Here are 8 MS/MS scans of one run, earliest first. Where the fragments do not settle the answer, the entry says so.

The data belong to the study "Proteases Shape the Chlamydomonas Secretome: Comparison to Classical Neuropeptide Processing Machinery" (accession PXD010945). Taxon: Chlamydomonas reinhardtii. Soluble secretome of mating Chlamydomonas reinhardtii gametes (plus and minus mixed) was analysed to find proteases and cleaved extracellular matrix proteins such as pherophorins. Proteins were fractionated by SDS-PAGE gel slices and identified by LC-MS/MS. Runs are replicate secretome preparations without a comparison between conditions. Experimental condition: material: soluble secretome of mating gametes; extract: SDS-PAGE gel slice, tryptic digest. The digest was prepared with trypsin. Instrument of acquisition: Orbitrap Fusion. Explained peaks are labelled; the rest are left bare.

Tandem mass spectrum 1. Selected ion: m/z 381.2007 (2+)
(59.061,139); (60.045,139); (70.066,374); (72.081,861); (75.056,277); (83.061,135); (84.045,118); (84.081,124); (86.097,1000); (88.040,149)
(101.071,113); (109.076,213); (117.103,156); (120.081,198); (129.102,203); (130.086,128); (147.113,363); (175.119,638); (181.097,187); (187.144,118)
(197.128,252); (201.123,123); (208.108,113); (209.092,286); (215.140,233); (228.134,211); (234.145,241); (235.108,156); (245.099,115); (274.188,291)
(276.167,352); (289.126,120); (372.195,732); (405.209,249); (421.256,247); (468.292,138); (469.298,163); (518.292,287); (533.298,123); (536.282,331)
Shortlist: unassigned

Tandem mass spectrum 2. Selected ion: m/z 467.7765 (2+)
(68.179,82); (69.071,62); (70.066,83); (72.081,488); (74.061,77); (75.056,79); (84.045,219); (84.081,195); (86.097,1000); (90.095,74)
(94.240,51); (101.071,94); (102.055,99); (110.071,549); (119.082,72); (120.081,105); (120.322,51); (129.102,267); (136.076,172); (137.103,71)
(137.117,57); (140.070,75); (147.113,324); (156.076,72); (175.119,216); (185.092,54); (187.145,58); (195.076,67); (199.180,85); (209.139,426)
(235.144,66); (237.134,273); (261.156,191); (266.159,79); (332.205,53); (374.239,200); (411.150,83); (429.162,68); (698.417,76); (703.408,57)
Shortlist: no confident match

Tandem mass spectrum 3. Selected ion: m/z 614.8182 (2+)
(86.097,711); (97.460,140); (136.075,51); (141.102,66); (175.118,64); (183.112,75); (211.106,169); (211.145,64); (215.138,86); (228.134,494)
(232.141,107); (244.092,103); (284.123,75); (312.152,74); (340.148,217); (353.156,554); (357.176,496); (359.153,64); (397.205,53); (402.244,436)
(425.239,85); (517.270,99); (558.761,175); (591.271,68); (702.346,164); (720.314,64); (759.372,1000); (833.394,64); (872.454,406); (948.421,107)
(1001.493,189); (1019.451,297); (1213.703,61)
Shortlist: unknown
Seems to contain ions of: LPADLESEEAR, 2+, precursor 615.30. Ions: y1 175.118, b2 211.145, b4 397.205, y5 591.271, y6 720.314, y7 833.394, y8 948.421

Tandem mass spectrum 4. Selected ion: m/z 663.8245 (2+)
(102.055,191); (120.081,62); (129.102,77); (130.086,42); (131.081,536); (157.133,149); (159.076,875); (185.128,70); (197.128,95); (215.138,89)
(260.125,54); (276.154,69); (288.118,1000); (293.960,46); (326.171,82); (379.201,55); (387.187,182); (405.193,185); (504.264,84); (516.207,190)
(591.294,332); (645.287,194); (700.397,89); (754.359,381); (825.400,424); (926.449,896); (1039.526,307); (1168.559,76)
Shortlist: none found

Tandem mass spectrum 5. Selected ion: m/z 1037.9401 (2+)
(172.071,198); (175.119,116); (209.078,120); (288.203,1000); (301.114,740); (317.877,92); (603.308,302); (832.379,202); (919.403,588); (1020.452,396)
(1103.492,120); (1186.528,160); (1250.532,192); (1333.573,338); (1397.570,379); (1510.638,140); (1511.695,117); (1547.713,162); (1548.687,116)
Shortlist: unknown

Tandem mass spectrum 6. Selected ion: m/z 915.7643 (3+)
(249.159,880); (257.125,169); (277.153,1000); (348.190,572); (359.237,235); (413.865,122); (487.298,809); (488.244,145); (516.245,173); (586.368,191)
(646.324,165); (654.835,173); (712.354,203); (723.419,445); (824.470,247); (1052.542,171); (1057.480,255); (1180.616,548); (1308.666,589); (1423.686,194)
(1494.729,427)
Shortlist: unknown

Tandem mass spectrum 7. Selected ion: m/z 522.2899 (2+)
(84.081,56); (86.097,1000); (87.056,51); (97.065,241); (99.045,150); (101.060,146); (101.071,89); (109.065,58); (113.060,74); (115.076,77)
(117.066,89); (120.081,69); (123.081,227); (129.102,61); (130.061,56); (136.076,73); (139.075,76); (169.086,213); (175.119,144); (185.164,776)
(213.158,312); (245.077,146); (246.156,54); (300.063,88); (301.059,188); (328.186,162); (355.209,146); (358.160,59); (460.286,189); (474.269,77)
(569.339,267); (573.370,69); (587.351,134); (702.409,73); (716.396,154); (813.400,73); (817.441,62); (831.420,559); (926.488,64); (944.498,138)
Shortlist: none found

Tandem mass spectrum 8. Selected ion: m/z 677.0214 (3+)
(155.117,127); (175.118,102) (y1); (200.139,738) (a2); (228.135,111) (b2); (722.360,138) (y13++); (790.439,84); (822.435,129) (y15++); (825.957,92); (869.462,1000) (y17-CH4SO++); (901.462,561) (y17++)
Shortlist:
* NISASLGLRPDQIAM(+15.99)VGDR: 0.60
* other: 0.40